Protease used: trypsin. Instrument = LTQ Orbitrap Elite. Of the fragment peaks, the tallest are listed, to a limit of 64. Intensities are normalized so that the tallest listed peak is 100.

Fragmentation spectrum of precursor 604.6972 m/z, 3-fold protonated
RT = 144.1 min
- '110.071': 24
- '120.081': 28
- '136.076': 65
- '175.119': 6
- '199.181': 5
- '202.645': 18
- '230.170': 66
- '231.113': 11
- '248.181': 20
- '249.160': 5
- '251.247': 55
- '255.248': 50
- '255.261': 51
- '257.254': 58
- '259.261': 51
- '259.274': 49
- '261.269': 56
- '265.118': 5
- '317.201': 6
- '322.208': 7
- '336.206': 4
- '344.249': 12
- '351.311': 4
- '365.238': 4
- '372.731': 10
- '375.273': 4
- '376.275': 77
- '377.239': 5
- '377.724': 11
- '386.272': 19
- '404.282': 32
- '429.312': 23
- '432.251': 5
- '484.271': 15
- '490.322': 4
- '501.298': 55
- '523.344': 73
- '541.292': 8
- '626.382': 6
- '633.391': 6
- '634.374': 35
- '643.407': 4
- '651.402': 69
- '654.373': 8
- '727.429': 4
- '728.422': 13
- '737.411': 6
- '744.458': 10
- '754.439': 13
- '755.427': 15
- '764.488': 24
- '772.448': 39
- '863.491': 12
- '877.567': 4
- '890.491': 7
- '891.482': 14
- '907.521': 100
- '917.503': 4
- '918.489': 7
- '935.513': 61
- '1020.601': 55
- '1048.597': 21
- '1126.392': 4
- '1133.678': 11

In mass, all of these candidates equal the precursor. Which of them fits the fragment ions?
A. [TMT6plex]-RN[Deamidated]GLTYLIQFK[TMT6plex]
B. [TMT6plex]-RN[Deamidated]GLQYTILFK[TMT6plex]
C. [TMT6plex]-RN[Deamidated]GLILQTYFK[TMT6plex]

Selected: A, [TMT6plex]-RN[Deamidated]GLTYLIQFK[TMT6plex]. Matching the b and y ions to the spectrum gives 11 for A, 5 for B and 5 for C.

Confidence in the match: 99%
Peak assignments: 120.081 (F immonium), 136.076 (Y immonium), 230.170 (whole tag), 265.118 (int(TY)), 336.206 (b4²⁺), 376.275 (y1), 377.724 (b5-H2O²⁺), 386.272 (b1), 484.271 (b2-NH3), 501.298 (b2), 523.344 (y2), 541.292 (b3-NH3), 633.391 (y3-H2O), 634.374 (y3-NH3), 651.402 (y3), 654.373 (b4-NH3), 744.458 (a5), 754.439 (b5-H2O), 755.427 (b5-NH3), 764.488 (y4), 772.448 (b5), 877.567 (y5), 907.521 (a6), 917.503 (b6-H2O), 918.489 (b6-NH3), 935.513 (b6), 1020.601 (a7), 1048.597 (b7)